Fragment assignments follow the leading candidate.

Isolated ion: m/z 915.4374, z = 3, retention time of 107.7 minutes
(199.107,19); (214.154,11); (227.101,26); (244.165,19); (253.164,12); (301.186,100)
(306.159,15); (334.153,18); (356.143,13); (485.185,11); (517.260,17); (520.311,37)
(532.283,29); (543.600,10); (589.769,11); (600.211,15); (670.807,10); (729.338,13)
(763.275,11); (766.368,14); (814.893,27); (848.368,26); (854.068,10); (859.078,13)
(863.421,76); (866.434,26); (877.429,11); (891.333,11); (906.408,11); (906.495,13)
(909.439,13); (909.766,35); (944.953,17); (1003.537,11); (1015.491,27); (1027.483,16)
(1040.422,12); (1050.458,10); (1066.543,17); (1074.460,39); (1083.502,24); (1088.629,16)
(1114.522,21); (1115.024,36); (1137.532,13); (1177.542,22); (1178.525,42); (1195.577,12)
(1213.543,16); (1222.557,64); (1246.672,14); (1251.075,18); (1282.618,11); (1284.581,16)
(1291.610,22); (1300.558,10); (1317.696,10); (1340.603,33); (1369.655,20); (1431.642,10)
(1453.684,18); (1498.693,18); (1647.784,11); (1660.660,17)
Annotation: 244.17 y2+, 301.19 y3+, 517.26 y5+, 729.34 y7+, 1177.54 y10+, 1340.60 y11+, 670.81 y11++, 1453.68 y12+, 532.28 b4+, 906.41 b7+, 1050.46 b9+, 1178.53 b10+, 589.77 b10++, 1291.61 b11+, 1114.52 b18++, 1222.56 b20++, 1251.08 b21++, 253.16 b2-NH3+, 1213.54 b20-H2O++, 909.44 parent-H2O+++, 909.77 parent-NH3+++, 1115.02 b18++ isotope
Candidates: {"LRDFMNESGQLIYYERPDTDGPK": 0.99}
Mods: none
Chemical formula: C120H182N32O40S
Precursor mass error: -0.3 ppm
Intensity explained: 43%
Cleavages seen: 11 of 22
Protein match: Uncharacterized LOC115595801 (LOC115595801, A0A671WA99)
Organism: Sparus aurata

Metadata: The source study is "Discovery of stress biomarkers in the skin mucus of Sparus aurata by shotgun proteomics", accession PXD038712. The sample analysed here came from Sparus aurata. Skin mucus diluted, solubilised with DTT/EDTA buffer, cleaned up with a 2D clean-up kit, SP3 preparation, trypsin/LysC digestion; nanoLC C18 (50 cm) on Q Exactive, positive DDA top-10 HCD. Sample conditions: material: skin mucus; treatment: hypoxia. The enzyme used for digestion was trypsin. The instrument was Q Exactive.